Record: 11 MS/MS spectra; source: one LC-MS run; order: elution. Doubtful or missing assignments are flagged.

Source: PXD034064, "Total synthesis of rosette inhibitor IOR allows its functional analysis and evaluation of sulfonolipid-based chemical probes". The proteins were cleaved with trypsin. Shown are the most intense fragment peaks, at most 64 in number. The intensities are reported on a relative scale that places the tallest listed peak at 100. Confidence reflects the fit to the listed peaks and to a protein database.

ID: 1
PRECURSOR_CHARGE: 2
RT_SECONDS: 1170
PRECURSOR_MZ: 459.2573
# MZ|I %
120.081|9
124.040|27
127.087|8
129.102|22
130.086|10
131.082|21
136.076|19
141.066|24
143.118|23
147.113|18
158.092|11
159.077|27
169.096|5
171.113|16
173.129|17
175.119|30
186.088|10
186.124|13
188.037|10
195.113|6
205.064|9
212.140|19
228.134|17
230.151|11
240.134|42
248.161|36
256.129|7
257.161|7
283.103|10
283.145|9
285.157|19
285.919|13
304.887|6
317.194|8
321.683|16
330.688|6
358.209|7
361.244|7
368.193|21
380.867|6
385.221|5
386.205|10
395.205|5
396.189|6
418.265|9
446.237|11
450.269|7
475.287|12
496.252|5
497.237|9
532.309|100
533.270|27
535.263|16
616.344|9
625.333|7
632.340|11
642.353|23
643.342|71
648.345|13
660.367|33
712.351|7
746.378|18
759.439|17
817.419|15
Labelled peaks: 147.113 is y1+ +K | 532.309 is y4+ +EKQ | 660.367 is y5+ +Q | 330.688 is y5++ | 395.205 is y6++ +E | 386.205 is b3+ +KEQ | 643.342 is b5+ +EK | 129.102 is y1-H2O+ | 130.086 is y1-NH3+ | 257.161 is y2-H2O+ | 642.353 is y5-H2O+ | 321.683 is y5-H2O++ | 240.134 is b2-H2O+ | 368.193 is b3-H2O+ | 497.237 is b4-H2O+ | 625.333 is b5-H2O+ | 230.151 is a2+ | 358.209 is a3+
Sequences that fit: {"KEQEKQK": "likely, 70%", "another sequence or form": "unlikely, 30%"}

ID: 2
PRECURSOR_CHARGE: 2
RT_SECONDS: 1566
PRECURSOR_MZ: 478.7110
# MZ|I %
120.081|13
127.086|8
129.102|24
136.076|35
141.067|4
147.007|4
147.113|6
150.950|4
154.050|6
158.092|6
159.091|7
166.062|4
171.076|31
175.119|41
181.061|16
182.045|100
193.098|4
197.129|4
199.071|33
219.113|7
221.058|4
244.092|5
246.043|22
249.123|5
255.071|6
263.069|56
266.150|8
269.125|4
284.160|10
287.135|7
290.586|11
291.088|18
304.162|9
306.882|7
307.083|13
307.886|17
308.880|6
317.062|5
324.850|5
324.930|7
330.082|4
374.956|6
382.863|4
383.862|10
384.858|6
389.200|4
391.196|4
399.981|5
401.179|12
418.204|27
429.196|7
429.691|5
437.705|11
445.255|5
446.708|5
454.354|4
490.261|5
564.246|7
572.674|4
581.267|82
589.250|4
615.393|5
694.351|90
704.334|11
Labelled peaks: 175.119 is y1+ +R | 304.162 is y2+ +E | 418.204 is y3+ +N | 581.267 is y4+ +Y | 694.351 is y5+ +L | 263.069 is b2+ +DM(+15.99) | 158.092 is y1-NH3+ | 287.135 is y2-NH3+ | 401.179 is y3-NH3+ | 564.246 is y4-NH3+ | 199.071 is b2-CH4SO+ | 446.708 is p-CH4SO++ | 244.092 is int. NE | 391.196 is int. LYN | 136.076 is imm. Y
Sequences that fit: {"DM(+15.99)LYNER": "probable, 95%"}
Mass error: +0.5 ppm
Backbone bonds with an ion: 5 of 6
Protein's organism: Salpingoeca rosetta

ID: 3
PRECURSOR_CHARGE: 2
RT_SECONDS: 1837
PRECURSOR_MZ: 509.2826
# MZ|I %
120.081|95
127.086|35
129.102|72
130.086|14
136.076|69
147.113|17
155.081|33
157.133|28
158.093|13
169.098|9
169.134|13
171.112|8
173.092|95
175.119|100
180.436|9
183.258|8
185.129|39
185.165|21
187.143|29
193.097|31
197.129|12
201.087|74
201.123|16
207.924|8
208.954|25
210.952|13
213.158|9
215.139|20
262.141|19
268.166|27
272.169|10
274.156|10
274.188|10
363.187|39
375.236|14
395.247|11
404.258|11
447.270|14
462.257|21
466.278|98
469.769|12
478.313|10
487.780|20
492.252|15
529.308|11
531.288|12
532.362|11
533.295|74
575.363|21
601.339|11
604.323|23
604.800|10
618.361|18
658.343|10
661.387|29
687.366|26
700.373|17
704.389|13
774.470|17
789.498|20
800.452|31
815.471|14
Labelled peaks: -
Sequences that fit: no reliable match

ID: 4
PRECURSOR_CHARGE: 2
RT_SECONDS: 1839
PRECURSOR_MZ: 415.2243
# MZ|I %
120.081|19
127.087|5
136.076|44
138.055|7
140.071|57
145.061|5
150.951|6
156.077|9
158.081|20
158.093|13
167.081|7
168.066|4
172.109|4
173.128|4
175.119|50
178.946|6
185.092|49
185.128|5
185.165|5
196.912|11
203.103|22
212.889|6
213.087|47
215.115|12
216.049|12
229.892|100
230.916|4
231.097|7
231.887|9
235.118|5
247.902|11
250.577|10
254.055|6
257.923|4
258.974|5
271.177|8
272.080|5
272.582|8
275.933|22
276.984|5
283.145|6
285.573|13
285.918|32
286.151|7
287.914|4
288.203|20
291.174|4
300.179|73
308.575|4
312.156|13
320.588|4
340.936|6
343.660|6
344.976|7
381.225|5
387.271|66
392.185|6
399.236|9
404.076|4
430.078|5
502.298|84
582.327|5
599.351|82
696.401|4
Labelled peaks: 175.119 is y1+ +R | 288.203 is y2+ +I | 387.271 is y3+ +V | 502.298 is y4+ +D | 599.351 is y5+ +P | 300.179 is y5++ | 231.097 is b2+ +ET | 158.093 is y1-NH3+ | 271.177 is y2-NH3+ | 582.327 is y5-NH3+ | 291.174 is y5-H2O++ | 213.087 is b2-H2O+ | 203.103 is a2+ | 312.156 is int. PDV
Sequences that fit: {"ETPDVIR": "probable, 85%", "another sequence or form": "unlikely, 15%"}
Mass error: -0.1 ppm
Backbone bonds with an ion: 5 of 6
Protein's organism: Salpingoeca rosetta

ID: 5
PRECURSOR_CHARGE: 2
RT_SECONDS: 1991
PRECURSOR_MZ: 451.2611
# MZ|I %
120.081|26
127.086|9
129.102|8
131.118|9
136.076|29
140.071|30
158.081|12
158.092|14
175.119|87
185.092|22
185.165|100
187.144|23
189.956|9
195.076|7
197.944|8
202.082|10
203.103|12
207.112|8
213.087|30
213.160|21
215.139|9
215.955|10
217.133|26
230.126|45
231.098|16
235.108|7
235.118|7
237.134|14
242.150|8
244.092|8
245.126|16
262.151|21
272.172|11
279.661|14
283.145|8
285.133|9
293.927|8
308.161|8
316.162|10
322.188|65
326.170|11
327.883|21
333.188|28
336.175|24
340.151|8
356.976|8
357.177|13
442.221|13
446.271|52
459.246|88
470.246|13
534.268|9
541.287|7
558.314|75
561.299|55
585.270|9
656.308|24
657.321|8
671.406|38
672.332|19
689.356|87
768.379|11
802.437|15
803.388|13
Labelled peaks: 175.119 is y1+ +R | 262.151 is y2+ +S | 333.188 is y3+ +A | 446.271 is y4+ +I | 561.299 is y5+ +D | 689.356 is y6+ +Q | 802.437 is y7+ +L | 213.160 is b2+ +VL | 158.092 is y1-NH3+ | 245.126 is y2-NH3+ | 316.162 is y3-NH3+ | 672.332 is y6-NH3+ | 336.175 is y6-H2O++ | 185.165 is a2+ | 357.177 is int. LQD
Sequences that fit: {"VLQDIASR": "probable, 90%"}
Mass error: +5.3 ppm
Backbone bonds with an ion: 7 of 7
Protein's organism: Salpingoeca rosetta

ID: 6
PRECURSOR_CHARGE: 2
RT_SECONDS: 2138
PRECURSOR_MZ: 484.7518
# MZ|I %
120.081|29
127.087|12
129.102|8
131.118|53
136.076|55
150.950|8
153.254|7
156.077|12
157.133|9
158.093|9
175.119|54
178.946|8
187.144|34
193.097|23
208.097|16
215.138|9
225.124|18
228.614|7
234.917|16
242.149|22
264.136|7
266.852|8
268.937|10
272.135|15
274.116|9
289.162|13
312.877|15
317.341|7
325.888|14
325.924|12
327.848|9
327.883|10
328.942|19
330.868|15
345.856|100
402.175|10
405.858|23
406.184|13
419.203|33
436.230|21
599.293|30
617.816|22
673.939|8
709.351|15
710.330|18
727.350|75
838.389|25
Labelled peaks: 175.119 is y1+ +R | 289.162 is y2+ +N | 436.230 is y3+ +F | 599.293 is y4+ +Y | 727.350 is y5+ +Q | 242.149 is b2+ +LQ | 158.093 is y1-NH3+ | 272.135 is y2-NH3+ | 419.203 is y3-NH3+ | 710.330 is y5-NH3+ | 838.389 is y6-NH3+ | 225.124 is b2-NH3+ | 120.081 is imm. F | 136.076 is imm. Y
Sequences that fit: {"LQQYFNR": "probable, 95%"}
Mass error: +1.5 ppm
Backbone bonds with an ion: 5 of 6
Protein's organism: Salpingoeca rosetta

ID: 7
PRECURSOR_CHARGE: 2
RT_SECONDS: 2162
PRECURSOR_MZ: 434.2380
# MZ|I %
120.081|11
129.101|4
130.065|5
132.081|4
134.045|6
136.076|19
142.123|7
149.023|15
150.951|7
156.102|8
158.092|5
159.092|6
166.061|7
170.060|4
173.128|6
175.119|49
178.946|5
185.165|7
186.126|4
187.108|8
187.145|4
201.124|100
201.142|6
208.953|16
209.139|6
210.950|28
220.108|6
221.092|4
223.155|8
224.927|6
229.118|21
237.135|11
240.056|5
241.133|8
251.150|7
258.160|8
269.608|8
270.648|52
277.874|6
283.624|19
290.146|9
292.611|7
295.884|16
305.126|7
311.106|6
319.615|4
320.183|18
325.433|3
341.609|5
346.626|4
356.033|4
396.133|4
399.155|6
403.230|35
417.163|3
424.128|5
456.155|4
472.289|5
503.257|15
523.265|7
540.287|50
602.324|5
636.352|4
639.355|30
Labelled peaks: 175.119 is y1+ +R | 290.146 is y2+ +D | 403.230 is y3+ +L | 540.287 is y4+ +H | 270.648 is y4++ | 639.355 is y5+ +V | 320.183 is y5++ | 229.118 is b2+ +DI | 158.092 is y1-NH3+ | 523.265 is y4-NH3+ | 201.124 is a2+ | 209.139 is int. VH-CO | 223.155 is int. HL-CO | 237.135 is int. VH | 251.150 is int. HL
Sequences that fit: {"DIVHLDR": "likely, 75%", "another sequence or form": "unlikely, 25%"}

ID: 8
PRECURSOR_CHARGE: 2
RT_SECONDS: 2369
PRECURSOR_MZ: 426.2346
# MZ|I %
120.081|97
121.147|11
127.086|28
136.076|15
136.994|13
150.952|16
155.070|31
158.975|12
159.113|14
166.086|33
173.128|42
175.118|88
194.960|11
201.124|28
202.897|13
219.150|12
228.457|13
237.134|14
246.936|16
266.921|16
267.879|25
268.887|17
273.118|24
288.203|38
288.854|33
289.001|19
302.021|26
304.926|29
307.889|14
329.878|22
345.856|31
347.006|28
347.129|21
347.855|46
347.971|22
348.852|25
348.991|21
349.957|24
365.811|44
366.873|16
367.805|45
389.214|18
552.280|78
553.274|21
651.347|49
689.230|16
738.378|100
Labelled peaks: 175.118 is y1+ +R | 389.214 is y3+ +VD | 552.280 is y4+ +Y | 651.347 is y5+ +V | 738.378 is y6+ +S | 201.124 is b2+ +IS | 273.118 is y2-NH3+ | 173.128 is a2+ | 136.076 is imm. Y
Sequences that fit: {"ISVYVDR": "probable, 90%"}
Mass error: -0.3 ppm
Backbone bonds with an ion: 5 of 6
Protein's organism: Salpingoeca rosetta

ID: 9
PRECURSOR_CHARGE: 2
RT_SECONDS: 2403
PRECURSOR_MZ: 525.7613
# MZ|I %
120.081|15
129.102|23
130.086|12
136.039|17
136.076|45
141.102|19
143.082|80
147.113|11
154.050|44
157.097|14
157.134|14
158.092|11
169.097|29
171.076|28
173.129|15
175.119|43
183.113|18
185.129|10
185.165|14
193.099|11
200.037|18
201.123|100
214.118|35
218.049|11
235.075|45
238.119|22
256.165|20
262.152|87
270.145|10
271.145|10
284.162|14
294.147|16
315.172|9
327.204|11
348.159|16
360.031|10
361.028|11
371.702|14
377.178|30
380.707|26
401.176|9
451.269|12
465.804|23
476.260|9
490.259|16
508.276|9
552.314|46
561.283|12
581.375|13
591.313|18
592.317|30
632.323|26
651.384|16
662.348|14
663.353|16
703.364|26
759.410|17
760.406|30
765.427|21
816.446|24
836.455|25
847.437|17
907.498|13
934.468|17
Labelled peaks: 147.113 is y1+ +K | 561.283 is y5+ | 632.323 is y6+ +A | 703.364 is y7+ +A | 816.446 is y8+ +L | 235.075 is b2+ +SM(+15.99) | 348.159 is b3+ +L | 129.102 is y1-H2O+ | 130.086 is y1-NH3+ | 171.076 is b2-CH4SO+ | 284.162 is b3-CH4SO+
Sequences that fit: {"SM(+15.99)LAAALDDK": "probable, 90%"}
Mass error: +1.7 ppm
Backbone bonds with an ion: 5 of 9
Protein's organism: Salpingoeca rosetta
Probable co-eluting peptide: AAAANVTLYR/2 at m/z 525.29, with 143.082 is b2+ | 175.119 is y1+ | 214.118 is b3+ | 451.269 is y3+ | 552.314 is y4+ | 651.384 is y5+ | 765.427 is y6+ | 907.498 is y8+

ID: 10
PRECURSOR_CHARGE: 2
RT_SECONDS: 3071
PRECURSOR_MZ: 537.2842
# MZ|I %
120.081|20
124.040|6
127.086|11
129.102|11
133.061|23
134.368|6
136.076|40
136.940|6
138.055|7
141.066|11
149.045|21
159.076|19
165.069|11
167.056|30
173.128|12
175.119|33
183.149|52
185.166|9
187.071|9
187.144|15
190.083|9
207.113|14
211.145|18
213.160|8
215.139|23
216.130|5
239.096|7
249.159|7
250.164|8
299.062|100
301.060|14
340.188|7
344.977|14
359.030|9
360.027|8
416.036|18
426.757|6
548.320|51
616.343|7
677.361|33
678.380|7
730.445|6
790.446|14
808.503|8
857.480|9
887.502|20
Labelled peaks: 175.119 is y1+ +R | 548.320 is y4+ +PYL | 677.361 is y5+ +E | 790.446 is y6+ +I | 887.502 is y7+ +P | 187.071 is b2+ +GE | 159.076 is a2+ | 340.188 is int. EPI | 136.076 is imm. Y
Sequences that fit: {"GEPIEPYLR": "probable, 90%"}
Mass error: -1.4 ppm
Backbone bonds with an ion: 5 of 8
Protein's organism: Salpingoeca rosetta

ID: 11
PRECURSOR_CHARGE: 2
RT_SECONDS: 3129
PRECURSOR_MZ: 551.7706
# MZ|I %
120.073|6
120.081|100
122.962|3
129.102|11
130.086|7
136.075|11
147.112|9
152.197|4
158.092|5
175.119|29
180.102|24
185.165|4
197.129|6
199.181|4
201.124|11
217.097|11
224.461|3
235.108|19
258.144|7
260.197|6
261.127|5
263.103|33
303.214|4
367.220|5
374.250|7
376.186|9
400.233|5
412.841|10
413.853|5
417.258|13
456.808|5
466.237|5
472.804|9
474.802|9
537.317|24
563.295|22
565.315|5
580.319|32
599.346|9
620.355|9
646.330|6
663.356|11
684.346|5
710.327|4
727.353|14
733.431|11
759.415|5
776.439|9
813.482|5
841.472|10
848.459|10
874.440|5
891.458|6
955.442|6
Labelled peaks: -
Sequences that fit: unassigned